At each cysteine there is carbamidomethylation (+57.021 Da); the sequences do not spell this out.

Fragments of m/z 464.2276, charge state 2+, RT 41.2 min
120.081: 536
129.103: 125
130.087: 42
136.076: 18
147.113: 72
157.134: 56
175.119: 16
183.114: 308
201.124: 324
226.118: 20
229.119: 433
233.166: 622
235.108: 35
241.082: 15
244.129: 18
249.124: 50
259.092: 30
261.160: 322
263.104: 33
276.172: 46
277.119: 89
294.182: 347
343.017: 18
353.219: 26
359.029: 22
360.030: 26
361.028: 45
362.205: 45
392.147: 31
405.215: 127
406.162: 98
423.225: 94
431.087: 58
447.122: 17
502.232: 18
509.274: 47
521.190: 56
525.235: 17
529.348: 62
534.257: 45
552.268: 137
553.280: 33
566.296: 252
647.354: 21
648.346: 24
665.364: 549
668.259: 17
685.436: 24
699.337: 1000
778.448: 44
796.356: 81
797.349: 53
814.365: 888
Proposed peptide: IDFEQ(+0.98)FK (prob. 99%)
Modified residues: deamidation on Q5 | Calculated mass: 926.4385 Da | Matched intensity: 63% | Cleavages seen: 6 of 6 | Source protein: TBC1 domain family member 9 (TBC1D9, Q6ZT07) | Position in protein: 866-872 | Stretches of unproven order: none
What each peak is: {"147.113": "y1", "294.182": "y2", "423.225": "y3", "552.268": "y4", "699.337": "y5", "814.365": "y6", "229.119": "b2", "129.103": "y1-H2O", "130.087": "y1-NH3", "276.172": "y2-H2O", "405.215": "y3-H2O", "534.257": "y4-H2O", "796.356": "y6-H2O", "201.124": "a2", "235.108": "internal DF-CO", "241.082": "internal EQ(+0.98)-H2O", "249.124": "internal FE-CO", "259.092": "internal EQ(+0.98)", "263.104": "internal DF", "277.119": "internal FE", "392.147": "internal DFE", "406.162": "internal FEQ(+0.98)", "521.190": "internal DFEQ(+0.98)", "120.081": "imm F"}

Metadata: The sample was obtained from Homo sapiens. The sample was digested using trypsin. Fragmentation technique: HCD.